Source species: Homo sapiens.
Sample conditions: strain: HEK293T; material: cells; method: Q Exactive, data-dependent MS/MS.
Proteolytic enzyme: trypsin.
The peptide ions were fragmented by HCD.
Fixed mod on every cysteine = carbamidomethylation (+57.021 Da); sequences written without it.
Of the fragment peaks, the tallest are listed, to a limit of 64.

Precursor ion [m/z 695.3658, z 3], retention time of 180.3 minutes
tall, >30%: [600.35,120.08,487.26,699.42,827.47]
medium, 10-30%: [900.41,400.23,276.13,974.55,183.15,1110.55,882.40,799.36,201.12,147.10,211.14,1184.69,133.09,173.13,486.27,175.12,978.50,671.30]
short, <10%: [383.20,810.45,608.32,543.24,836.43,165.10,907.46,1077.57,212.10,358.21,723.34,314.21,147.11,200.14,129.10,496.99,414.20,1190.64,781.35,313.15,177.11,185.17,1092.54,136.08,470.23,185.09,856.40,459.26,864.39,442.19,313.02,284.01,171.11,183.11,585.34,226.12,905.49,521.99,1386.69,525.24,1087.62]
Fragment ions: 175.12 = y1+ +R, 400.23 = y3+ +PQ, 487.26 = y4+ +S, 600.35 = y5+ +I, 699.42 = y6+ +V, 827.47 = y7+ +Q, 974.55 = y8+ +F, 1087.62 = y9+ +L, 1184.69 = y10+ +P, 313.15 = b3+ +TPN, 414.20 = b4+ +T, 543.24 = b5+ +E, 671.30 = b6+ +Q, 799.36 = b7+ +Q, 900.41 = b8+ +T, 1110.55 = b10+ +PL, 383.20 = y3-NH3+, 470.23 = y4-NH3+, 810.45 = y7-NH3+, 525.24 = b5-H2O+, 781.35 = b7-H2O+, 882.40 = b8-H2O+, 1092.54 = b10-H2O+, 171.11 = a2+, 173.13 = internal IS-CO, 183.11 = internal IS-H2O, 183.15 = internal PL-CO, 185.09 = internal SP, 201.12 = internal IS, 211.14 = internal PL, 212.10 = internal PN, 226.12 = internal PQ, 276.13 = internal FQ, 358.21 = internal PLF, 442.19 = internal PNTE, 459.26 = internal TPLF, 486.27 = internal PLFQ, 585.34 = internal PLFQV, 120.08 = immonium F
Best hit: TPNTEQQTPLFQVISPQR
Conf.: secure
Precursor error: +2.8 ppm
Share of listed intensity explained: 82%
Source protein: mRNA-decapping enzyme 1B (DCP1B, Q8IZD4)
Protein positions: 497-514
Protein's organism: Homo sapiens